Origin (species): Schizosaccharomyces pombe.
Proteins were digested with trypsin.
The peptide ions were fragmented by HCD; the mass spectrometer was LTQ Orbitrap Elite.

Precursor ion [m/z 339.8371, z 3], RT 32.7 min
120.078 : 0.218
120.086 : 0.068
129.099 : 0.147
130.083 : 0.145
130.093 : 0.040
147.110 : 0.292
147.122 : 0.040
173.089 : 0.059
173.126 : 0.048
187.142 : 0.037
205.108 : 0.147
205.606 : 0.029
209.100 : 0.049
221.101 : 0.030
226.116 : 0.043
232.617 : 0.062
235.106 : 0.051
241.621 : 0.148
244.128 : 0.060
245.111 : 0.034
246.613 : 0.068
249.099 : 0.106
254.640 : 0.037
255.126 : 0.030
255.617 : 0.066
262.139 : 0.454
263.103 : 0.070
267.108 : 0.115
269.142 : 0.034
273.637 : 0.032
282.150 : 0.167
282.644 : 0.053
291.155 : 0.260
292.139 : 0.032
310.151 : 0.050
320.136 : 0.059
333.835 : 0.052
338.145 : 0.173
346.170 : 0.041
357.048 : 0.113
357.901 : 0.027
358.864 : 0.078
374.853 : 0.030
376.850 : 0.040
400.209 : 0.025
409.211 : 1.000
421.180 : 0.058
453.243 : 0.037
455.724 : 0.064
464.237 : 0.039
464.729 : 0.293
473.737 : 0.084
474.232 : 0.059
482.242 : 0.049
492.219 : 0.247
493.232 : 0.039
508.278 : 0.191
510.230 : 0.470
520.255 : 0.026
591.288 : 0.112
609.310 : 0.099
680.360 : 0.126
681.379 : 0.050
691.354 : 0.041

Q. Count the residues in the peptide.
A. Number of residues: 9.

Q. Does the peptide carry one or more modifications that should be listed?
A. Yes. Modification list: deamidation on Q2.

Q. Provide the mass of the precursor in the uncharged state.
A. The calculation (m/z − 1.00728) × 3 returns 1016.489 Da.

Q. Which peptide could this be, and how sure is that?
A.
  AQ(+0.98)HATVFDK - 95%

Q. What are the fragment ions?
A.
a2	173.09
y3(2+)	205.11
internal-FD-28	235.11
y2-18	244.13
y2-17	245.11
b5-18(2+)	246.61
y4(2+)	254.64
b5(2+)	255.62
y2	262.14
internal-FD	263.10
internal-Q(+0.98)H	267.11
a3	310.15
b3-18	320.14
precursor-18(3+)	333.84
b3	338.15
y7-18(2+)	400.21
y3	409.21
y8-18(2+)	464.73
y8(2+)	473.74
b5-18	492.22
y4	508.28
b5	510.23
b6-18	591.29
b6	609.31
y6	680.36

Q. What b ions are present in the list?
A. b3, b5 and b6.

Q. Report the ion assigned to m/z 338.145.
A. Identity of m/z 338.145: b3 - the first 3 residues (AQH), charge 1+.

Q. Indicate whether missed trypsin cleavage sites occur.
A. None.